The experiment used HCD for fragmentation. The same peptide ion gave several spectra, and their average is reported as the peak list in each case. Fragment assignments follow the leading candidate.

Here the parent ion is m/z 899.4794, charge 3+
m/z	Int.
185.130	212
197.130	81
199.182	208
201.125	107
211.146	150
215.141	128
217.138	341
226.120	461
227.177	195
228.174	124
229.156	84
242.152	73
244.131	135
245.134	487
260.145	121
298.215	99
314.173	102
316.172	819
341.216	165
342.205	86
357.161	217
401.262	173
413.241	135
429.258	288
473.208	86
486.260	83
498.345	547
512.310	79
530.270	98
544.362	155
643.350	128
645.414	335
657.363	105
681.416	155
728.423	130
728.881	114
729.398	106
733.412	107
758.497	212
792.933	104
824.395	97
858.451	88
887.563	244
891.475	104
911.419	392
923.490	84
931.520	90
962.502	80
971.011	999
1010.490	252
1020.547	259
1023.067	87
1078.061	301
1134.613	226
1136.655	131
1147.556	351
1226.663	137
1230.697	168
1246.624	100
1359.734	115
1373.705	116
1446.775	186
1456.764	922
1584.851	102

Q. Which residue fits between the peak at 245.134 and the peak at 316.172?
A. They sit 71.038 apart, and that matches alanine (A) (residue mass 71.037).

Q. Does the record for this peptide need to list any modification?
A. The answer is no.

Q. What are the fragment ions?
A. 824.40 is y_7; 911.42 is y_8; 1010.49 is y_9; 1147.56 is y_10; 1246.62 is y_11; 1456.76 is y_13; 728.88 is y_13++; 1584.85 is y_14; 792.93 is y_14++; 858.45 is y_15++; 971.01 is y_17++; 1020.55 is y_18++; 1078.06 is y_19++; 1134.61 is y_20++; 1226.66 is y_22++; 245.13 is b_2; 316.17 is b_3; 429.26 is b_4; 657.36 is b_6; 962.50 is y_17-NH3++; 217.14 is a_2; 401.26 is a_4; 185.13 is internal AL; 197.13 is internal VP; 199.18 is internal LI-CO; 211.15 is internal PL; 226.12 is internal PQ; 227.18 is internal LI; 244.13 is internal VSG; 260.15 is internal MK; 298.22 is internal ALI; 342.21 is internal LID; 357.16 is internal PQM; 413.24 is internal ALID

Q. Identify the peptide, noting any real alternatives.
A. LMALIDVPQMKPLVHVSGMFGAWR, probability 99%

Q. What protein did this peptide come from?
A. Exodeoxyribonuclease I (sbcB, P04995), residues 217 to 240.

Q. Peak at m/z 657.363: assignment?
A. m/z 657.363 is labelled b_6, which refers to the first 6 residues (LMALID), charge 1+.

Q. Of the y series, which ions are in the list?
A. y7, y8, y9, y10, y11, y13, y14, y15, y17, y18, y19, y20 and y22.